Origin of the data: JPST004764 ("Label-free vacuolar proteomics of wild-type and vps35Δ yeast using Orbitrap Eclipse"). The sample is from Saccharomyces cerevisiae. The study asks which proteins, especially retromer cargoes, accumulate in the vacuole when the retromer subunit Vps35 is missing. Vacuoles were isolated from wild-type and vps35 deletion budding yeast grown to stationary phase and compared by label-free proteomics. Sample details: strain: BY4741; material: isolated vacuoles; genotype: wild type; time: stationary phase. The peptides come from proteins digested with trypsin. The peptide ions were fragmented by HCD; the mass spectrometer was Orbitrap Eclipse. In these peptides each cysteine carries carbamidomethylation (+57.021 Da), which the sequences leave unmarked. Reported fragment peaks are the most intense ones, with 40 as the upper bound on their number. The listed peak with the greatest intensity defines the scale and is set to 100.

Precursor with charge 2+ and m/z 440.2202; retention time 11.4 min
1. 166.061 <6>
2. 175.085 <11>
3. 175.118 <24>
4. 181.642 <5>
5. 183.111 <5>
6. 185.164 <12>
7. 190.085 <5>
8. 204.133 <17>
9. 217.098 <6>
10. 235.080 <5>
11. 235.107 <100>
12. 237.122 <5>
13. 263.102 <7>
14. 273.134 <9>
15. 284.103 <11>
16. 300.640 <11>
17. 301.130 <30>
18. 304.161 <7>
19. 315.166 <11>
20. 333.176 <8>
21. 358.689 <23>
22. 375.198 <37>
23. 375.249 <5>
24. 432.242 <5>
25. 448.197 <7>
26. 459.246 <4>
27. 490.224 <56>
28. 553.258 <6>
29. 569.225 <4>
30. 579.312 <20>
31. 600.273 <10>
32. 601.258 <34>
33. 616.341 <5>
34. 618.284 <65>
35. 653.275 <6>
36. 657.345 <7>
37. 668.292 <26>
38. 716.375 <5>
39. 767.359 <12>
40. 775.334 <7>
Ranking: {"YHFVEGK": "confident"}
Modified residues: none; Calculated monoisotopic mass: 878.4287 Da; Source protein: FAS1 domain-containing protein YLR001C (YLR001C, Q07895); Protein positions: 378-384; Species: Saccharomyces cerevisiae; Peptide ends: one end was not made by the enzyme; Residues the ladder does not order: G6-K7
Marked peaks: 204.133 y2, 273.134 a2, 301.130 b2, 315.166 y3-H2O, 333.176 y3, 358.689 y6++, 432.242 y4, 448.197 b3, 579.312 y5, 716.375 y6